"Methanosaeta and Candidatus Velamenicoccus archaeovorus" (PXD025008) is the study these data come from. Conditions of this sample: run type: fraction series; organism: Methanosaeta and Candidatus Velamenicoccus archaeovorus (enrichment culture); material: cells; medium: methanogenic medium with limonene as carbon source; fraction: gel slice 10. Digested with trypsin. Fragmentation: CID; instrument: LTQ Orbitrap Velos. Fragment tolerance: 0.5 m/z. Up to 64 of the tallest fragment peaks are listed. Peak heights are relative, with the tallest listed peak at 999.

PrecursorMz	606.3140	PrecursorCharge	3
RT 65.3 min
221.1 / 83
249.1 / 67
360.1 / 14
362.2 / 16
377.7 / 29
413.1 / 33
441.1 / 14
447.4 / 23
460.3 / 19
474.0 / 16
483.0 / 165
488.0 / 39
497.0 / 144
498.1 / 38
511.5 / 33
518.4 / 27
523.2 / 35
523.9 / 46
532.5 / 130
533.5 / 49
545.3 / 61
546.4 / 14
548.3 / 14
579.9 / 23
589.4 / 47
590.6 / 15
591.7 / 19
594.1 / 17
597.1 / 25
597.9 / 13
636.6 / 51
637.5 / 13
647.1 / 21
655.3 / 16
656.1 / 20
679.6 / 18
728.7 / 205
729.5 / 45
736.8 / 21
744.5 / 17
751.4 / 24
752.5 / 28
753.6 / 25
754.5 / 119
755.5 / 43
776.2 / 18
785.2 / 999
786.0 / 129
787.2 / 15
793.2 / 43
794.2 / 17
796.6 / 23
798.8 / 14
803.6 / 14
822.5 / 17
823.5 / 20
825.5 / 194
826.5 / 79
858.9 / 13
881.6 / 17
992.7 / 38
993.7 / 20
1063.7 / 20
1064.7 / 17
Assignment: TFLYRDPVAFFDTPK
Assignment confidence: near certain, 99%
Next best: -
Formula: C88H125N19O23; Calculated monoisotopic mass: 1815.9196 Da; Mass error: +0.3 ppm; Share of listed intensity explained: 64%; Cleavages seen: 7 of 14; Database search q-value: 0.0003; Precursor neutral mass: 1815.920 Da
Annotation:
a_2 221.1
b_2 249.1
b_7(2+) 447.4
b_8-H2O(2+) 488.0
b_8(2+) 497.0
y_9(2+) 511.5
b_9(2+) 532.5
y_5-H2O 589.4
b_10-H2O(2+) 597.1
y_11(2+) 647.1
y_12(2+) 728.7
y_6 754.5
y_6 iso1 755.5
y_13(2+) 785.2
b_6 796.6
y_7 825.5
y_7 iso1 826.5
b_8 992.7
b_8 iso1 993.7